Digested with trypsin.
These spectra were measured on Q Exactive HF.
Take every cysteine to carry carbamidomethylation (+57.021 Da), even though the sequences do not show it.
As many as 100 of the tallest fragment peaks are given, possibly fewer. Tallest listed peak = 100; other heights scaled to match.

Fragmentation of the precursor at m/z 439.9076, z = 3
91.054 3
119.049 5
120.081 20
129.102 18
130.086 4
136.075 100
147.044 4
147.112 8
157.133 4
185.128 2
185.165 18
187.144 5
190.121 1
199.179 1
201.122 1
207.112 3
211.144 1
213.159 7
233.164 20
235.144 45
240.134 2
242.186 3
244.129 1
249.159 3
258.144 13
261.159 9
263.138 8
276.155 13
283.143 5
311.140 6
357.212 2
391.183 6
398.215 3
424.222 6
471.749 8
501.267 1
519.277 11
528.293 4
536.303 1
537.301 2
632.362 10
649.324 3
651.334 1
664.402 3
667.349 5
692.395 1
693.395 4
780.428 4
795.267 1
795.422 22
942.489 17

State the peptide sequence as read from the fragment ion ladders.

Neutral precursor mass: 1316.701 Da, from m/z 439.9076 at charge 3+.

With water plus a proton (19.018) as the starting point, the y ladder from the C-terminus reads:
y1 147.112: +128.094 = K
y2 276.155: +129.043 = E
y3 391.183: +115.028 = D
y4 519.277: +128.094 = K
y5 632.362: +113.085 = L/I
y6 795.422: +163.060 = Y
y7 942.489: +147.067 = F
Delta mass, final y ion to intact peptide (MH+): 375.22 = a gap, not read here

Together the steps give [375.22 Da]FYLKDEK, with each open stretch written as its mass. Read L as L or I.

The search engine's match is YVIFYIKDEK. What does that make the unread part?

YVI weighs 375.216, for the gap of 375.22.
Whole peptide: calculated 1316.702 Da, measured 1316.701.

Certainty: 0.99
Labelled peaks:
120.081 F immonium
129.102 y1-H2O
130.086 y1-NH3
136.075 Y immonium
147.112 y1
185.165 int(VI-CO)
213.159 int(VI)
233.164 int(IF-CO)
235.144 a2
242.186 int(IK)
244.129 int(KD)
258.144 y2-H2O
261.159 int(IF)
263.138 b2
276.155 y2
283.143 int(FY-CO)
311.140 int(FY)
357.212 int(IKD)
391.183 y3
398.215 y6^2
424.222 int(IFY)
471.749 y7^2
501.267 y4-H2O
519.277 y4
528.293 y8^2
632.362 y5
795.422 y6
942.489 y7